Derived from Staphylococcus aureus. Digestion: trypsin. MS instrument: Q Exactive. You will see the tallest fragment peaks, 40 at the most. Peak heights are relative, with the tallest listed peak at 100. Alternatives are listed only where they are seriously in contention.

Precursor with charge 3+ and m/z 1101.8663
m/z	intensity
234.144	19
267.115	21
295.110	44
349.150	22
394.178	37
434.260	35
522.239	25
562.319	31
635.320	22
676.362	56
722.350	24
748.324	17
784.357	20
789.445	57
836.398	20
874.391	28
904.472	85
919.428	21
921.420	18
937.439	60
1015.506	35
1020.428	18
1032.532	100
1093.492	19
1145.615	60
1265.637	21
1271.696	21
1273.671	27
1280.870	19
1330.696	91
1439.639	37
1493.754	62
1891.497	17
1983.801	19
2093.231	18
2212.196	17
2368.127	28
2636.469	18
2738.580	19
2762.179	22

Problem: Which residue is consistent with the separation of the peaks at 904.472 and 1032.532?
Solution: The distance between the peaks is 128.060, which fits the residue mass of glutamine (Q), 128.059.

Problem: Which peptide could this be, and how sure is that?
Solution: MYVQLSNTPEEFSGNIYGQIQDLNQSLSK
P(correct): 0.99

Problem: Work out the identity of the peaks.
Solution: 234.144 (y2) | 267.115 (a2) | 295.110 (b2) | 349.150 (internal YGQ) | 394.178 (b3) | 434.260 (y4) | 522.239 (b4) | 562.319 (y5) | 635.320 (b5) | 676.362 (y6) | 722.350 (b6) | 789.445 (y7) | 836.398 (b7) | 904.472 (y8) | 919.428 (b8-H2O) | 937.439 (b8) | 1015.506 (y9-NH3) | 1032.532 (y9) | 1145.615 (y10) | 1273.671 (y11) | 1330.696 (y12) | 1439.639 (b12) | 1493.754 (y13)

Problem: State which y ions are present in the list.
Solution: y2, y4, y5, y6, y7, y8, y9, y10, y11, y12 and y13.